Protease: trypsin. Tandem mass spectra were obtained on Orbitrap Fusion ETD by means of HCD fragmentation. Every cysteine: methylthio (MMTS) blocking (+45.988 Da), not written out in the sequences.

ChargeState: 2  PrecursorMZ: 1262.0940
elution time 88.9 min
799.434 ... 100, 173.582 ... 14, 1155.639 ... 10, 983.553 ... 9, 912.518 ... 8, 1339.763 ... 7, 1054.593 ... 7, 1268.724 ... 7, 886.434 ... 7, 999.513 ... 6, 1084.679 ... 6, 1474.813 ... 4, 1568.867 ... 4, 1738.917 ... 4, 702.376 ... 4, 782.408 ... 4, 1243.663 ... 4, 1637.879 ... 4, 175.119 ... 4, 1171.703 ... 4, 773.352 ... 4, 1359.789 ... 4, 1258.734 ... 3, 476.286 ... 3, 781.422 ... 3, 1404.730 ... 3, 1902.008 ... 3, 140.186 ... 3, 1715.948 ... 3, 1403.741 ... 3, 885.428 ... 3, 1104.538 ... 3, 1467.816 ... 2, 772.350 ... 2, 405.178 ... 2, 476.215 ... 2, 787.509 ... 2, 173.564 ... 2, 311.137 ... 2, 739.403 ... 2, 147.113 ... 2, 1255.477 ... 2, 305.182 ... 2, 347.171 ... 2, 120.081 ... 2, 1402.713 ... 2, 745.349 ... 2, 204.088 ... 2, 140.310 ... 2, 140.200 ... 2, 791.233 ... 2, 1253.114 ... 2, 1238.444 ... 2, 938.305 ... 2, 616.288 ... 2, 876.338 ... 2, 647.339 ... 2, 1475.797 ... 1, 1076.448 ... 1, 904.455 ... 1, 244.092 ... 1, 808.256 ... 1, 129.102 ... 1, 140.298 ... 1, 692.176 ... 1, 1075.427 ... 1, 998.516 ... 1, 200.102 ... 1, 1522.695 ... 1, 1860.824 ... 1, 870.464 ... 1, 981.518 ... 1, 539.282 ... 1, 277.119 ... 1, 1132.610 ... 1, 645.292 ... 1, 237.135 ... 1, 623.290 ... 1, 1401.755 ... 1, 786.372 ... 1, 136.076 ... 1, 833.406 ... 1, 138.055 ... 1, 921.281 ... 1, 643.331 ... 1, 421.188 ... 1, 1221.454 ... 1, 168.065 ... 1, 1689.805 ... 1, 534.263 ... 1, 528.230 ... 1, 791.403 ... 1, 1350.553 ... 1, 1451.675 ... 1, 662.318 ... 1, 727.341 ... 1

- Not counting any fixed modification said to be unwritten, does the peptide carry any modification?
  None to report.

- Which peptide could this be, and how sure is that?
    VNCSDNEFTQALTAAIPPESLTR, probability 0.99

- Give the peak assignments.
  120.081 → F immonium
175.119 → y1
200.102 → internal QA
244.092 → internal NE
277.119 → internal EF
476.286 → y4
702.376 → y6
781.422 → y7-H2O
782.408 → y7-NH3
791.233 → b7-NH3
799.434 → y7
808.256 → b7
912.518 → y8
938.305 → b8-NH3
983.553 → y9
1054.593 → y10
1155.639 → y11
1238.444 → b11-NH3
1255.477 → b11
1268.724 → y12
1339.763 → y13
1350.553 → b12-H2O
1467.816 → y14
1568.867 → y15
1715.948 → y16

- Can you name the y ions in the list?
  y1, y4, y6, y7, y8, y9, y10, y11, y12, y13, y14, y15 and y16.